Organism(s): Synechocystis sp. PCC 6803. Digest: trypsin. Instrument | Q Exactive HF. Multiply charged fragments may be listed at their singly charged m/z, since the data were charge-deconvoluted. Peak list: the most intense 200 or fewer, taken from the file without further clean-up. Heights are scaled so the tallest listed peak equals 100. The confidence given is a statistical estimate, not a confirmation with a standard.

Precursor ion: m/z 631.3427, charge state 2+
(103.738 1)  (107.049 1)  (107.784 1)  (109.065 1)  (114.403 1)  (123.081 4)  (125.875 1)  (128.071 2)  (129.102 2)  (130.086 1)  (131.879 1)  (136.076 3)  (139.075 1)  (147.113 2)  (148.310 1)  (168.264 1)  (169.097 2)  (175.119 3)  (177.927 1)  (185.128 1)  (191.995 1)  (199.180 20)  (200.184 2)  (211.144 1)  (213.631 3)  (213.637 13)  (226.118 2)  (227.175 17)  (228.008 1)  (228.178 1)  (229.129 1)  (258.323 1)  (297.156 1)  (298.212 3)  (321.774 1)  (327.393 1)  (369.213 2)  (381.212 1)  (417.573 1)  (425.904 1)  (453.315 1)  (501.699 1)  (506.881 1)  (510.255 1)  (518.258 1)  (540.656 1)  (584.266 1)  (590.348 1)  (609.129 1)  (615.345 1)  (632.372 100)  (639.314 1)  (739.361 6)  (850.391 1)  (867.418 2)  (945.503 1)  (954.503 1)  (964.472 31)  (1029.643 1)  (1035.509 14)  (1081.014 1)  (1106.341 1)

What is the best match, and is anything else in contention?
IIAPQTQESFK - 99%

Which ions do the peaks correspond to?
129.10: y1-H2O, 130.09: y1-NH3, 147.11: y1, 169.10: int. AP, 185.13: int. IA, 199.18: a2, 200.18: a2 13C, 226.12: int. PQ, 227.18: b2, 228.18: b2 13C, 297.16: int. APQ, 298.21: b3, 381.21: y3, 510.26: y4, 518.26: y9²⁺, 584.27: int. PQTQE, 739.36: y6, 850.39: y7-NH3, 867.42: y7, 964.47: y8, 1035.51: y9

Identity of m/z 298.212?
m/z 298.212 is identified as b3, representing the first 3 residues (IIA), charge 1+.